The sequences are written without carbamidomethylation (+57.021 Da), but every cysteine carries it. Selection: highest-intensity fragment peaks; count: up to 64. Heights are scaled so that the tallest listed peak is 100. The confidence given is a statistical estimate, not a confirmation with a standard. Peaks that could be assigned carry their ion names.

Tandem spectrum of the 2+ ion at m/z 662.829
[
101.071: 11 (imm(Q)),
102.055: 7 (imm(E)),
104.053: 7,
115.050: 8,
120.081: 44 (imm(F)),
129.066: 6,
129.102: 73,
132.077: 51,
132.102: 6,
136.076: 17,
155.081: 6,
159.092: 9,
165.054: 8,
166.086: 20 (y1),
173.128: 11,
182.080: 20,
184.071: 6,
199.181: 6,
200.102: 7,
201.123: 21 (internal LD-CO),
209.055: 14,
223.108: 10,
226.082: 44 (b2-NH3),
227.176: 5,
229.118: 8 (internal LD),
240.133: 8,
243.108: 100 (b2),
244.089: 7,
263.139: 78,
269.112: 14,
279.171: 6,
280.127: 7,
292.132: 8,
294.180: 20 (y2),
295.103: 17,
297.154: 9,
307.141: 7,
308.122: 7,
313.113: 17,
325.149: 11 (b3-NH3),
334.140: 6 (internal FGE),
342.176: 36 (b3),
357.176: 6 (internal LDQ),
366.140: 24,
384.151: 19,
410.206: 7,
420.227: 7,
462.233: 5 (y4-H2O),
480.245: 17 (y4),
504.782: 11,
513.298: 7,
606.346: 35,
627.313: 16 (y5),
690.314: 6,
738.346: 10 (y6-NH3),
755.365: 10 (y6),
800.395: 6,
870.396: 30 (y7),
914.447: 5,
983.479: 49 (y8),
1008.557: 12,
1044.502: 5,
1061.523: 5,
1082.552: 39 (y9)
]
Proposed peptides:
#1 NQVLDQFGEKF [99%]
Modified residues: none
Matched intensity: 46%
Backbone bonds with an ion: 8 of 10
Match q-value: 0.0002
Protein match: 26S proteasome non-ATPase regulatory subunit 3 (PSMD3, O43242)
Protein positions: 376-386
Stretches of unproven order: N1-Q2, G8-E9

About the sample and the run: The material is from Homo sapiens. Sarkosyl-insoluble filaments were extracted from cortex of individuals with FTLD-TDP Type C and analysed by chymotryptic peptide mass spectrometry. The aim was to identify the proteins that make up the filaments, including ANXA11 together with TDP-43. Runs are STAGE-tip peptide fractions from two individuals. Sample conditions: material: prefrontal cortex, sarkosyl-insoluble filament extract; clinical group: FTLD-TDP type C; extract: sarkosyl-insoluble, chymotrypsin digest; fraction: 2. enzyme=chymotrypsin. Acquisition: HCD on Q Exactive Plus.